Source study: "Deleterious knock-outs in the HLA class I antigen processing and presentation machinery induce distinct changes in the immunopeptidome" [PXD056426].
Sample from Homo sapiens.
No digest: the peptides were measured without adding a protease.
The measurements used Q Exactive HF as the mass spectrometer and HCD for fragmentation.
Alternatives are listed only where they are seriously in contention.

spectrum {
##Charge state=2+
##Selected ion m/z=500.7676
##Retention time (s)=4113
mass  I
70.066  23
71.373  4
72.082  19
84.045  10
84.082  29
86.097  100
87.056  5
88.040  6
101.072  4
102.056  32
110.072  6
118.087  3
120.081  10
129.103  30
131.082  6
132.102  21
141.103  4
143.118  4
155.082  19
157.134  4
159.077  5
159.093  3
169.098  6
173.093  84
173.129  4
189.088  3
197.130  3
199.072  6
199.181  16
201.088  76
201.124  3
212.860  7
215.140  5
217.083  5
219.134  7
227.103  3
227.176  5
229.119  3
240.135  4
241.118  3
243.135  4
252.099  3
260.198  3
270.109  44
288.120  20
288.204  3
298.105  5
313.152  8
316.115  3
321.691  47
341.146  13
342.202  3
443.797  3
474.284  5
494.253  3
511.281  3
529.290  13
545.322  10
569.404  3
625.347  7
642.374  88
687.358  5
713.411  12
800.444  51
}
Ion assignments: {"70.066": "P immonium", "84.045": "E-H2O immonium", "86.097": "L/I immonium", "102.056": "E immonium", "131.082": "internal SA-CO", "132.102": "y1", "141.103": "internal AP-CO", "159.077": "internal SA", "159.093": "W immonium", "169.098": "internal AP", "173.093": "a2", "189.088": "internal ES-CO", "199.072": "internal ES-H2O", "201.088": "b2", "217.083": "internal ES", "240.135": "internal APA", "270.109": "b3-H2O", "288.120": "b3", "288.204": "y2", "321.691": "y5²⁺", "341.146": "b4-H2O", "474.284": "y3", "511.281": "internal PAWR", "545.322": "y4", "625.347": "y5-NH3", "642.374": "y5", "713.411": "y6", "800.444": "y7"}
Best candidate: AESAPAWRL (99%)
Modified residues: none; Theoretical neutral mass: 999.5138 Da; Precursor mass error: +6.9 ppm; Species: Homo sapiens; Stretches of unproven order: A1-E2